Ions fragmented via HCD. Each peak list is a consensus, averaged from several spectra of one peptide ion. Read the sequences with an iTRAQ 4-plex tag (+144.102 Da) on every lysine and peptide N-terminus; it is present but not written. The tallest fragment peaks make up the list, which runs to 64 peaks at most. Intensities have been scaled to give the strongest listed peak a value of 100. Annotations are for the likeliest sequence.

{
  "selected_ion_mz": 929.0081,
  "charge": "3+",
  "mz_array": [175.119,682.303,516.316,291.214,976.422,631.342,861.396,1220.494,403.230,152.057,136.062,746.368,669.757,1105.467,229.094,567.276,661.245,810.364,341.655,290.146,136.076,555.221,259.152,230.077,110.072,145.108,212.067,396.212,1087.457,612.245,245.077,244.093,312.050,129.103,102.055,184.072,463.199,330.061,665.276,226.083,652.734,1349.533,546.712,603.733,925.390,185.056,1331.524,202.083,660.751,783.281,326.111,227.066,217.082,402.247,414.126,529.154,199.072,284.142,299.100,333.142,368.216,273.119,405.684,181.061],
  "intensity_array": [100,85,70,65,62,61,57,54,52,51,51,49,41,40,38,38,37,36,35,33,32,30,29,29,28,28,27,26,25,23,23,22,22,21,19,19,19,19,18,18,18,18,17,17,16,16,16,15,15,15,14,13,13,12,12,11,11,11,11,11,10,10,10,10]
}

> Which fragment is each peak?
  175.119 y1
  290.146 y2
  403.230 y3
  516.316 y4
  631.342 y5
  746.368 y6
  861.396 y7
  976.422 y8
  1105.467 y9
  1220.494 y10
  1349.533 y11
  259.152 b1
  396.212 b2
  567.276 b4
  284.142 b4++
  682.303 b5
  341.655 b5++
  810.364 b6
  405.684 b6++
  925.390 b7
  463.199 b7++
  273.119 y2-NH3
  1087.457 y9-H2O
  1331.524 y11-H2O
  665.276 b5-NH3
  333.142 b5-NH3++
  555.221 b9-H3PO4++
  612.245 b10-H3PO4++
  669.757 b11-H3PO4++
  368.216 a2
  202.083 int. ND-CO
  217.082 int. DE-CO
  227.066 int. DE-H2O
  230.077 int. ND
  244.093 int. DQ
  245.077 int. DE
  102.055 E immonium
  110.072 H immonium
  145.108 cleaved tag

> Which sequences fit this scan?
- NHGNDQDS[Phospho]DNDEDEDDDDIIDR | 99%

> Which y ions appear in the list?
y1, y2, y3, y4, y5, y6, y7, y8, y9, y10 and y11.